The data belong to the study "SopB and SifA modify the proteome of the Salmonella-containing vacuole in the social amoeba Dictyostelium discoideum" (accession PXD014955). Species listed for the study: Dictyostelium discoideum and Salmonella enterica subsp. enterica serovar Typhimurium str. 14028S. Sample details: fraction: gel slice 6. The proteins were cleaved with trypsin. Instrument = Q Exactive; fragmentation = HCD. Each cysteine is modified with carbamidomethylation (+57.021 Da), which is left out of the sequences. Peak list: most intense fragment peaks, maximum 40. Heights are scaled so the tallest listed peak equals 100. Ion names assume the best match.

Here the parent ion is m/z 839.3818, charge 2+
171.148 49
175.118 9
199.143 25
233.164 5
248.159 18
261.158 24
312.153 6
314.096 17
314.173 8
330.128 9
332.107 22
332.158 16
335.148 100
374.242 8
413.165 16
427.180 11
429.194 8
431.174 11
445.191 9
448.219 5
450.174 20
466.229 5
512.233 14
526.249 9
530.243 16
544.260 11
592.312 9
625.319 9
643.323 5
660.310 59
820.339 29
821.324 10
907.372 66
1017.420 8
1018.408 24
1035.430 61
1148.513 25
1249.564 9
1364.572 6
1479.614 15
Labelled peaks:
  175.118 y1
  335.148 y2
  450.174 y3
  660.310 y5
  820.339 y6
  907.372 y7
  1035.430 y8
  1148.513 y9
  1249.564 y10
  1479.614 y12
  199.143 b2
  314.173 b3
  429.194 b4
  530.243 b5
  643.323 b6
  1017.420 y8-H2O
  1018.408 y8-NH3
  512.233 b5-H2O
  625.319 b6-H2O
  171.148 a2
  314.096 int. DDT-H2O
  330.128 int. VDD
  332.107 int. DDT
  431.174 int. VDDT
  445.191 int. DDTI
Rank 1: VVDDTIQSCPIDCR [0.99]
Precursor mass error: -0.5 ppm; Matched intensity: 80%; Source protein: Actin-related protein 3 (arpC, P42528); Residues: 299-312; Observed mass: 1676.749 Da; Residues the ladder does not order: P10-I11